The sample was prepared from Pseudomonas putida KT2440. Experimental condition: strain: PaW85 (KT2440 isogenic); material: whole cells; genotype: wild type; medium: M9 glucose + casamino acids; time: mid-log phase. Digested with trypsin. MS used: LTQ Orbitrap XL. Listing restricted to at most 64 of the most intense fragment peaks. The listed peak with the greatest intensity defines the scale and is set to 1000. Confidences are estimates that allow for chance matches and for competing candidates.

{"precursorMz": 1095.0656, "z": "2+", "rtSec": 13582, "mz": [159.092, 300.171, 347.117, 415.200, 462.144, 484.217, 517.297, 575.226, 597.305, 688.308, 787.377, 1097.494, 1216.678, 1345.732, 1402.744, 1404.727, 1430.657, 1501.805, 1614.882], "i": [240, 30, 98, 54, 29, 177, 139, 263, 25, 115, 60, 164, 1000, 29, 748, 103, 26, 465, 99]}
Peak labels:
ion	m/z
y12	1216.68
y14	1402.74
y15	1501.81
b4	575.23
W immonium	159.09
y5	517.30
b5	688.31
y16	1614.88
internal WC[Carbamidomethyl]	347.12
b6	787.38
b3	415.20
y13	1345.73
internal DWC[Carbamidomethyl]	462.14
Potential peptides: {"LDWC[Carbamidomethyl]IVGEPSSTTLLGDVVK": "90%"}
Chemical formula: C97H157N23O32S; Theoretical neutral mass: 2188.1086 Da; Precursor mass error: +3.7 ppm; Bond coverage: 7 of 19; Species: Pseudomonas putida; Measured neutral mass: 2188.117 Da; Order taken from the database: L1-W3, P9-L15, G16-K20